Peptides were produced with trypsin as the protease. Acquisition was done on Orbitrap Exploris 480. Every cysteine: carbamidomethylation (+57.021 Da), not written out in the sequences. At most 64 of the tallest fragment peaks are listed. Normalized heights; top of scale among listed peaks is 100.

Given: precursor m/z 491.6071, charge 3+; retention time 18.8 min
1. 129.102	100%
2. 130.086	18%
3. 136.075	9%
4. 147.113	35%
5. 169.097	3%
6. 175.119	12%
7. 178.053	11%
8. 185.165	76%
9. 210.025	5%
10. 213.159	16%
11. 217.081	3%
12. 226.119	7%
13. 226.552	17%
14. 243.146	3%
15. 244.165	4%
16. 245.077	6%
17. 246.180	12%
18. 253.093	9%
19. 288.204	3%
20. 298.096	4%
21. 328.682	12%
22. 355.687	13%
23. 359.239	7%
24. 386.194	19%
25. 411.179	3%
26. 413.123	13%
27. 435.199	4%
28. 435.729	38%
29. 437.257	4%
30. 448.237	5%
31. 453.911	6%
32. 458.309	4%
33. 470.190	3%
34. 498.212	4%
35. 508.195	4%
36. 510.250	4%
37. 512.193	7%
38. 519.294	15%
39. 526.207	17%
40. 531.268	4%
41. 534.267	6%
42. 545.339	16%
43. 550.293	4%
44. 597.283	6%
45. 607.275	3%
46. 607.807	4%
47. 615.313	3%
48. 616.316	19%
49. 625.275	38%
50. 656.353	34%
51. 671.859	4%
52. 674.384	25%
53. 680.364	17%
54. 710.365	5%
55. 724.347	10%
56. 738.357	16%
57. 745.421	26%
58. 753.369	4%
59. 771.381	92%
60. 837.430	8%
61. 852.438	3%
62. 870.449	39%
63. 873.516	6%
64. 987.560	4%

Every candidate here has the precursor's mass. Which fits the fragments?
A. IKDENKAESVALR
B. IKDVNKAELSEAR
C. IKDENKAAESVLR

Select A (IKDENKAESVALR).

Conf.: confident, 99%
Assigned peaks: y_1 = 175.119, y_2 = 288.204, y_3 = 359.239, y_8^2 = 437.257, y_12^3 = 453.911, y_4 = 458.309, y_5 = 545.339, y_10-NH3^2 = 550.293, y_11-NH3^2 = 607.807, y_11^2 = 616.316, y_12-NH3^2 = 671.859, y_6 = 674.384, y_12^2 = 680.364, y_7 = 745.421, y_8 = 873.516, y_9 = 987.560